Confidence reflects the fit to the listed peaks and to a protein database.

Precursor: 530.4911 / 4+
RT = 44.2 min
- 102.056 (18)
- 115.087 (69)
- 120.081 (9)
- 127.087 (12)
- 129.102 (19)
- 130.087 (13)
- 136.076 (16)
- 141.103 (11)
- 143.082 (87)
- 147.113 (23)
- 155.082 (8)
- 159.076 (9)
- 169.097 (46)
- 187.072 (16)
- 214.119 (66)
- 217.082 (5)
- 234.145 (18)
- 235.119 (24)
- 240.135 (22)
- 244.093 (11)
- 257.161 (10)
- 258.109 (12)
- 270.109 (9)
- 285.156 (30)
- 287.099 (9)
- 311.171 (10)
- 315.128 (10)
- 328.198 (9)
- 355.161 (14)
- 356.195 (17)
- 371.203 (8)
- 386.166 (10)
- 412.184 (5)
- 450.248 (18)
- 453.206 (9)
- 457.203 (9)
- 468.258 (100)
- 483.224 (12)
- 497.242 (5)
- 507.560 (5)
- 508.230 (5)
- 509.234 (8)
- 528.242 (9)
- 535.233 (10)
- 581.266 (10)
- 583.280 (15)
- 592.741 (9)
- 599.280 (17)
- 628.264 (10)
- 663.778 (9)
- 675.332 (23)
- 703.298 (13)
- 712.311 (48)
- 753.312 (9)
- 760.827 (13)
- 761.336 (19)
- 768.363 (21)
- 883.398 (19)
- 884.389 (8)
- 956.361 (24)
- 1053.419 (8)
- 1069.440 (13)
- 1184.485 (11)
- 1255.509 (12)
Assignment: AAAAAADGPPAADGEDGQDPHSK
ID confidence: secure
Mods: none
Monoisotopic mass: 2117.9250 Da
Mass error: +4.8 ppm
Bond coverage: 17 of 22
Protein: Thioredoxin domain-containing protein 5 (TXNDC5, Q8NBS9)
Location: 41-63
Protein's organism: Homo sapiens
Assigned peaks: {"147.113": "y1", "234.145": "y2", "371.203": "y3", "468.258": "y4", "583.280": "y5", "768.363": "y7", "883.398": "y8", "535.233": "y10++", "1184.485": "y11", "592.741": "y11++", "1255.509": "y12", "628.264": "y12++", "663.778": "y13++", "712.311": "y14++", "760.827": "y15++", "507.560": "y15+++", "143.082": "b2", "214.119": "b3", "285.156": "b4", "356.195": "b5", "599.280": "b8", "129.102": "y1-H2O", "130.087": "y1-NH3", "450.248": "y4-H2O", "703.298": "y14-H2O++", "581.266": "b8-H2O", "115.087": "a2", "257.161": "a4", "328.198": "a5", "127.087": "int GP-CO", "141.103": "int PA-CO", "155.082": "int GP", "159.076": "int AD-CO", "169.097": "int PA", "187.072": "int AD", "235.119": "int PH", "240.135": "int PAA", "244.093": "int QD", "258.109": "int AAD", "270.109": "int DGP", "355.161": "int PAAD", "412.184": "int PAADG", "509.234": "int PPAADG", "102.056": "immonium E"}

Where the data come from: The analysed material came from Homo sapiens. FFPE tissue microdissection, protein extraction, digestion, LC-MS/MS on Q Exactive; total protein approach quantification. Sample conditions: material: colorectal tissue, microdissected cells (FFPE); clinical group: adenoma. The experiment used HCD for fragmentation.